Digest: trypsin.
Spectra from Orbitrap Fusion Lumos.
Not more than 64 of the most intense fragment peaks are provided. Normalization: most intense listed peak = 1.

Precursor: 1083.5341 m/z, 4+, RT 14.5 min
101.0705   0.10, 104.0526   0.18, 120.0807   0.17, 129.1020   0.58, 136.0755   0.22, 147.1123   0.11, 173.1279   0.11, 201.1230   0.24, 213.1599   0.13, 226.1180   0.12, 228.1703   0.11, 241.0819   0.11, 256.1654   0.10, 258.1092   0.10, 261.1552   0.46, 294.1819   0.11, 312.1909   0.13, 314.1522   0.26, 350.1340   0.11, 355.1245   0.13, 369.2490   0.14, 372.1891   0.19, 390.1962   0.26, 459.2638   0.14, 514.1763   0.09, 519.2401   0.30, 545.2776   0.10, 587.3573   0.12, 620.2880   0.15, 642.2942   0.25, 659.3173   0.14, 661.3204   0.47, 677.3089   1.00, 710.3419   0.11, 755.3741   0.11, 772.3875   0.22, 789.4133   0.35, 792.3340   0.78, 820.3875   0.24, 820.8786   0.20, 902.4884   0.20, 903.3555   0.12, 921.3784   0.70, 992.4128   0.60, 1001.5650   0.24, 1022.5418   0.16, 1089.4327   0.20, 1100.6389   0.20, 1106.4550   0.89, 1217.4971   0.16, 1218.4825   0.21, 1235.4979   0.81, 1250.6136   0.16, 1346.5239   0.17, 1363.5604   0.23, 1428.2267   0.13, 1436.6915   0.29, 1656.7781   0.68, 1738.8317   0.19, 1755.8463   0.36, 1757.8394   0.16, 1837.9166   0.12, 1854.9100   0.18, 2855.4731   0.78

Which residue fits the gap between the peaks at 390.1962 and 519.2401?
The two peaks differ by 129.0439; this matches glutamate (E), residue mass 129.0426.

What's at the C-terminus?
Residue: lysine (K).

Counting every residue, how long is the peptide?
It contains 39 residues.

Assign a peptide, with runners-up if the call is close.
ISMVNNIIHNNEGYGVVLVKPTIFSDLQENAEDGTEENK
Conf.: 99%

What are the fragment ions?
101.0705 -> imm Q, 104.0526 -> imm M, 120.0807 -> imm F, 129.1020 -> y_1-18, 136.0755 -> imm Y, 147.1123 -> y_1, 173.1279 -> a_2, 201.1230 -> b_2, 213.1599 -> internal-VL, 228.1703 -> internal-VK, 256.1654 -> internal-GVV, 258.1092 -> internal-QE, 261.1552 -> y_2, 294.1819 -> internal-PTI-18, 312.1909 -> internal-PTI, 314.1522 -> b_3-18, 350.1340 -> internal-EGY, 369.2490 -> internal-GVVL, 372.1891 -> y_3-18, 390.1962 -> y_3, 519.2401 -> y_4, 545.2776 -> b_5, 620.2880 -> y_5, 642.2942 -> b_6-17, 659.3173 -> b_6, 661.3204 -> internal-PTIFSD, 677.3089 -> y_6, 710.3419 -> b_13-17^2, 755.3741 -> b_7-17, 792.3340 -> y_7, 921.3784 -> y_8, 992.4128 -> y_9, 1022.5418 -> b_9, 1089.4327 -> y_10-17, 1106.4550 -> y_10, 1217.4971 -> y_11-18, 1218.4825 -> y_11-17, 1235.4979 -> y_11, 1346.5239 -> y_12-17, 1363.5604 -> y_12, 1428.2267 -> b_26^2, 1436.6915 -> b_13, 1656.7781 -> b_15, 1738.8317 -> b_16-17, 1755.8463 -> b_16, 1854.9100 -> b_17, 2855.4731 -> b_26

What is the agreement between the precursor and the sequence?
The calculated value is m/z 1083.5339, and the resulting error is +0.2 ppm.

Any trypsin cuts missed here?
No missed sites.

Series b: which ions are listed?
b2, b5, b6, b9, b13, b15, b16, b17 and b26.